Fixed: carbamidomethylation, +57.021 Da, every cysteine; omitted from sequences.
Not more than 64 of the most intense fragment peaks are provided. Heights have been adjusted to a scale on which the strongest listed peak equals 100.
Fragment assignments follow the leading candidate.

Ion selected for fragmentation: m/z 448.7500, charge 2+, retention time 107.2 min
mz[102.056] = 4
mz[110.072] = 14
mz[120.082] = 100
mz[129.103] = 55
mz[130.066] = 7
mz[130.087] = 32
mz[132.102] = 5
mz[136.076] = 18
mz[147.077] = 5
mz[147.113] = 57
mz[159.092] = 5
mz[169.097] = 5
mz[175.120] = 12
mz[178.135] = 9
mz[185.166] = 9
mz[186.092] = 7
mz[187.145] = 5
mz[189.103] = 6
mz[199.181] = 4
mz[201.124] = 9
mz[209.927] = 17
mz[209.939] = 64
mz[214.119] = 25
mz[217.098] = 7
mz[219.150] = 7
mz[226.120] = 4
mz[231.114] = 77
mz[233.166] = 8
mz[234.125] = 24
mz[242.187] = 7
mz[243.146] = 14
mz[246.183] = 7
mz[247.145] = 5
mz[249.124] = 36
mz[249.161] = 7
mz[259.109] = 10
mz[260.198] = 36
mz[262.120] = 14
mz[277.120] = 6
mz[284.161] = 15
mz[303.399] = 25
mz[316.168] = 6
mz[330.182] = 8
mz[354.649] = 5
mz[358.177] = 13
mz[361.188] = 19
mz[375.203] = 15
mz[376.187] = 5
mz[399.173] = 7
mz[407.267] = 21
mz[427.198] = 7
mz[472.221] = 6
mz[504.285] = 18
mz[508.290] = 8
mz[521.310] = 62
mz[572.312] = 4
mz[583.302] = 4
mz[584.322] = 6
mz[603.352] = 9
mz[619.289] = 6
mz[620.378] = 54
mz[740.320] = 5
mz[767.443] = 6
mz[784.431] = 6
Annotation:
* 102.056 = a1+
* 120.082 = Imm-F
* 129.103 = y1-H2O+
* 130.087 = y1-NH3+
* 147.113 = y1+
* 214.119 = internal VN
* 219.150 = internal FV-CO
* 234.125 = internal NF-CO
* 242.187 = y2-H2O+
* 247.145 = internal FV
* 249.124 = a2+
* 259.109 = b2-H2O+
* 260.198 = y2+
* 262.120 = internal NF
* 277.120 = b2+
* 358.177 = b3-H2O+
* 361.188 = internal FVN
* 375.203 = internal NFL
* 376.187 = b3+
* 407.267 = y3+
* 472.221 = b4-H2O+
* 504.285 = y4-NH3+
* 521.310 = y4+
* 603.352 = y5-NH3+
* 619.289 = b5-H2O+
* 620.378 = y5+
* 767.443 = y6+
Rank 1: EFVNFLK (very strong, 99%)
PTMs: none; Chemical formula: C44H65N9O11; Monoisotopic mass: 895.4804 Da; Precursor error: +5.7 ppm; Intensity explained: 60%; Bonds covered: 6 of 6; From protein: AFG3 like matrix AAA peptidase subunit 2, isoform A (Afg3l2, Q8T4G5); Residues: 342-348; Protein's organism: Drosophila melanogaster; Neutral mass: 895.485 Da; Cleavage: one end was not made by the enzyme

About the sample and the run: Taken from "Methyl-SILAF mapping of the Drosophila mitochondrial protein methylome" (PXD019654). Sample: Drosophila melanogaster. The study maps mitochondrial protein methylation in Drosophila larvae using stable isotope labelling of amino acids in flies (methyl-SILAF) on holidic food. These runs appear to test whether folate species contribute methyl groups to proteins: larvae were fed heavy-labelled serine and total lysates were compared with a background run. Proteolytic enzyme: trypsin. Tandem mass spectra were obtained by HCD.